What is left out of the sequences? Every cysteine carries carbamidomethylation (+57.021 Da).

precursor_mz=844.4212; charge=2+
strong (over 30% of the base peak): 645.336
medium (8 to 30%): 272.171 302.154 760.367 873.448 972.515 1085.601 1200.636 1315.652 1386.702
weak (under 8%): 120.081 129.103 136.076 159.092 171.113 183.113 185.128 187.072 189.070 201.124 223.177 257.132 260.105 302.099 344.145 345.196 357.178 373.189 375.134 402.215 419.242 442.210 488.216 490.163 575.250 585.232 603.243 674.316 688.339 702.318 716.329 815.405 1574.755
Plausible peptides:
- IGMADDLVLDPEFPR: 99%
Elemental formula: C75H118N18O24S
Monoisotopic mass: 1686.8287 Da
Protein: Putative transcriptional regulator (NVIE_018310, A0A060HRE1)
Position in protein: 62-76
Species: Nitrososphaera viennensis
Order not fixed by the main ion series: P11-E12, P14-R15
Peak assignments: 645.336 (y5), 873.448 (y7), 972.515 (y8), 760.367 (y6), 1315.652 (y11), 1085.601 (y9), 272.171 (y2), 302.154 (b3), 1386.702 (y12), 1200.636 (y10), 419.242 (y3), 171.113 (b2), 375.134 (GMAD internal), 603.243 (b6), 302.099 (ADD internal), 585.232 (b6-H2O), 488.216 (b5), 344.145 (DDL internal), 189.070 (GM internal), 716.329 (b7), 688.339 (a7), 260.105 (GMA internal), 1574.755 (y14), 345.196 (a4), 120.081 (F immonium), 373.189 (b4), 575.250 (a6), 187.072 (AD internal), 815.405 (b8), 402.215 (y3-NH3)

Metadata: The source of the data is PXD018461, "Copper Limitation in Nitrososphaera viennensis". Organism of origin: Nitrososphaera viennensis EN76. Conditions of this sample: strain: EN76; material: cells; treatment: copper limitation (TETA chelator); time: 13 days; extract: TRIzol protein extract. Protein digestion was performed with trypsin. Analysis was carried out on Q Exactive Plus. Fragment m/z values are singly charged equivalents where a charge could be assigned, and as recorded otherwise.